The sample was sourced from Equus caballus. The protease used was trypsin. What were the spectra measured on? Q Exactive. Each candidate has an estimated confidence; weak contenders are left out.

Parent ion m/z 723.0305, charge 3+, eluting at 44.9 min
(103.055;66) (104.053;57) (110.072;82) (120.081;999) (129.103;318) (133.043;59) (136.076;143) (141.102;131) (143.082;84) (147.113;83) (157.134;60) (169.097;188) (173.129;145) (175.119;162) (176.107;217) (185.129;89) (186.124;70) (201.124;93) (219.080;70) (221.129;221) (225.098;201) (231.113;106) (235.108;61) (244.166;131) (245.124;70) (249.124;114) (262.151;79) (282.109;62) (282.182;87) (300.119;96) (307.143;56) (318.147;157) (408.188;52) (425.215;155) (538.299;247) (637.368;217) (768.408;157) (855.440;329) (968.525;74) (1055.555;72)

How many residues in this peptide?
Number of residues: 19.

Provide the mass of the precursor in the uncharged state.
By the relation M = (m/z − 1.00728) × 3, M is 2166.070 Da.

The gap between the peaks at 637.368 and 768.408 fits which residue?
The residue matching the gap of 131.040 is methionine (M), residue mass 131.040.

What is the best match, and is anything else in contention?
FTSLGKDDFTSLSMVLYSR [very high, 99%]

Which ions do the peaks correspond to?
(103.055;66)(?) (104.053;57)(M immonium) (110.072;82)(?) (120.081;999)(F immonium) (129.103;318)(?) (133.043;59)(?) (136.076;143)(Y immonium) (141.102;131)(?) (143.082;84)(?) (147.113;83)(?) (157.134;60)(?) (169.097;188)(?) (173.129;145)(SL-CO internal) (175.119;162)(y(1)) (176.107;217)(?) (185.129;89)(?) (186.124;70)(GK internal) (201.124;93)(SL internal) (219.080;70)(SM internal) (221.129;221)(a(2)) (225.098;201)(?) (231.113;106)(b(2)-H2O) (235.108;61)(?) (244.166;131)(?) (245.124;70)(y(2)-NH3) (249.124;114)(b(2)) (262.151;79)(y(2)) (282.109;62)(?) (282.182;87)(?) (300.119;96)(?) (307.143;56)(?) (318.147;157)(b(3)-H2O) (408.188;52)(y(3)-NH3) (425.215;155)(y(3)) (538.299;247)(y(4)) (637.368;217)(y(5)) (768.408;157)(y(6)) (855.440;329)(y(7)) (968.525;74)(y(8)) (1055.555;72)(y(9))

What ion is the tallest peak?
m/z 120.081 is identified as F immonium, representing the immonium ion of phenylalanine.